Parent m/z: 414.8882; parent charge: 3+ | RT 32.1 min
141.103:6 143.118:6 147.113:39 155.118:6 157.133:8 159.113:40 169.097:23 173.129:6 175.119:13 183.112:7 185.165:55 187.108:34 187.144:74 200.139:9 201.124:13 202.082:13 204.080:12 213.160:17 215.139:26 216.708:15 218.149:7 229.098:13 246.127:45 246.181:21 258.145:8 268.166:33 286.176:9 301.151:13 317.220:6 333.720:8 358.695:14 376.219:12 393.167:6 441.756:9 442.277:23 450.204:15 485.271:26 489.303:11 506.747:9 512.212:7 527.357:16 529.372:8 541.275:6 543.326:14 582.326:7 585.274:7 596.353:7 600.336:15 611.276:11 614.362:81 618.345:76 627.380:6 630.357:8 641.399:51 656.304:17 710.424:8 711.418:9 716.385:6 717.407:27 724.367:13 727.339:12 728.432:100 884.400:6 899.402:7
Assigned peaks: y1 at 147.113, y2 at 246.181, y5 at 529.372, y6 2+ at 333.720, y8 2+ at 441.756, y9 2+ at 485.271, b7 2+ at 393.167, b8 at 884.400, a2 at 246.127
Interpretation: C(+57.02)LSSEHAVIVK, probability 0.90
Elemental formula: C53H91N15O17S | Theoretical neutral mass: 1241.6438 Da | Precursor error: -0.8 ppm | Matched intensity: 14% | Backbone bonds with an ion: 8 of 10 | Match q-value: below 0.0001 | Protein match: Ubiquitin carboxyl-terminal hydrolase 28 (USP28, A0A3Q1MAA7) | Residues: 737-747 | Taxon: Bos taurus | Observed mass: 1241.643 Da | Residues the ladder does not order: C1-L2, S4-E5
Further peaks fit a co-eluting peptide: VSNIPAVK (2+), giving b2 at 187.108, b3 at 301.151, y3 at 317.220, y5 at 527.357, b6 at 582.326, y6 at 641.399, y7 at 728.432

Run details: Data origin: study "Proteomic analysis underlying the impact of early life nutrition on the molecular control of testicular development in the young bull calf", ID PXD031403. Organism(s): Bos taurus. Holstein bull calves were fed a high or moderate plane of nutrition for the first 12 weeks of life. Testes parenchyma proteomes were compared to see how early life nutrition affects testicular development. For digestion, trypsin was used. Mass spectrometer: Q Exactive. Fragmentation method: HCD.